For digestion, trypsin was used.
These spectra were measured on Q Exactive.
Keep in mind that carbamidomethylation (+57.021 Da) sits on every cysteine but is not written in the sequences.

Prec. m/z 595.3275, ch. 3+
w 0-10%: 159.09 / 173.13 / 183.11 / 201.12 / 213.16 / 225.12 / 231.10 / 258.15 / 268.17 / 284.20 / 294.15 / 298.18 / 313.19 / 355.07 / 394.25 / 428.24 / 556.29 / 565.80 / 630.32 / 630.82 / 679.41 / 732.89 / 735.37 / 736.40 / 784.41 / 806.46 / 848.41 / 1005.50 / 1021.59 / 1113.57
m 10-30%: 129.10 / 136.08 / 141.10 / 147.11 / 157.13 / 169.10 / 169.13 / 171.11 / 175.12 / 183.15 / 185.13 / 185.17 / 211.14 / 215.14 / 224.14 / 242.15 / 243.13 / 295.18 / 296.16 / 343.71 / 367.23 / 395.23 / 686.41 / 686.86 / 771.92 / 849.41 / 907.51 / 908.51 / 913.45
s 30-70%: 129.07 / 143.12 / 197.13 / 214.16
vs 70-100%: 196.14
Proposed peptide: QIAVLETVEDIQNRR
P(correct): 0.99
Calculated monoisotopic mass: 1782.9588 Da; Intensity explained: 35%; Bonds covered: 7 of 14; Order not fixed by the main ion series: Q1-I2, T7-D10, I11-R14
Peak annotations: y1 175.12; a2 214.16; b2-18 224.14; b2-17 225.12; b2 242.15; int IAV 284.20; b3-18 295.18; b3-17 296.16; b3 313.19; y5(2+) 343.71; b4-18 394.25; b4-17 395.23; y3-17 428.24; y4-17 556.29; y9(2+) 565.80; y10(2+) 630.32; y10(2+)+i 630.82; y5 686.41; y11(2+) 686.86; y12(2+) 736.40; y13(2+) 771.92; y6-17 784.41; y7-17 913.45; y9-17 1113.57